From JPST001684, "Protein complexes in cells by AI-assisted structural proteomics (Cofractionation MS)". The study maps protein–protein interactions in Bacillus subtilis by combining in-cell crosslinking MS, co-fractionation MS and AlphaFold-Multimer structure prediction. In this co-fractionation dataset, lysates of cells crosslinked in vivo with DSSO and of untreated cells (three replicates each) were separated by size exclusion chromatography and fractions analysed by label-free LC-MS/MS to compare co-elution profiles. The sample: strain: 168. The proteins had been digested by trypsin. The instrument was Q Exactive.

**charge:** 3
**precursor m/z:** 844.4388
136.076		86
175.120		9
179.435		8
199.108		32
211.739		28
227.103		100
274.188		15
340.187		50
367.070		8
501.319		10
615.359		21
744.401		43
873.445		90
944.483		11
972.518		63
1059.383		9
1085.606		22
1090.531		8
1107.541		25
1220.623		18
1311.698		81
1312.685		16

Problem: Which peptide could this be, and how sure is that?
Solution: LPEEFLNTYLPELVEENVQVR
Estimated confidence: 99%
Alternatives: none

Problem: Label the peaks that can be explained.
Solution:
ion	m/z
y1	175.12
y2	274.19
y4	501.32
y5	615.36
y6	744.40
y7	873.45
y8	972.52
y9	1085.61
y11	1311.70
b3	340.19
b8	944.48
b9	1107.54
b10	1220.62
internal PE-CO	199.11
internal PE	227.10
Imm-Y	136.08

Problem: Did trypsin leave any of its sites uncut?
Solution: None present.

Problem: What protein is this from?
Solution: Isoprenyl transferase (uppS, O31751), residues 102 to 122.

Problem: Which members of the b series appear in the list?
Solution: b3, b8, b9 and b10.